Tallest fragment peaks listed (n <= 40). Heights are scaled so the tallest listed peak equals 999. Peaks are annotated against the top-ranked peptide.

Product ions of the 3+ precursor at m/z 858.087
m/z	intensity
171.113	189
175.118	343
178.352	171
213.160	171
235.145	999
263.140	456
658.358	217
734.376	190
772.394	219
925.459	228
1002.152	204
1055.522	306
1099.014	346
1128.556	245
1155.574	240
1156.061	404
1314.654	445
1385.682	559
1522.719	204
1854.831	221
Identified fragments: y1+ +R = 175.118, y6+ = 658.358, y7+ +N = 772.394, y10+ +NIE = 1128.556, y11+ +W = 1314.654, y12+ +A = 1385.682, y13+ +H = 1522.719, y21++ = 1099.014, y22++ +L = 1155.574, b2+ +YV = 263.140, a2+ = 235.145, internal-VA = 171.113, internal-VL = 213.160
Best hit: YVLSGSGDGTLHAWNIENPSEVAR
P(correct): 0.90
Competing matches: none close
Mods: none
Formula: C112H170N32O38
Bonds covered: 9 of 23
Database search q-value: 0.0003
Residues whose order the peaks leave open: Y1-V2, S4-L11, N15-E17, P19-A23

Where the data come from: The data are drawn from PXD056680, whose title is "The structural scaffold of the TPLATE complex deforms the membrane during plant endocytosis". In terms of species, the sample is from Arabidopsis thaliana. The study determines the structure and flexibility of the plant TPLATE endocytic complex by integrative structural approaches including crosslinking mass spectrometry. The protease used was trypsin.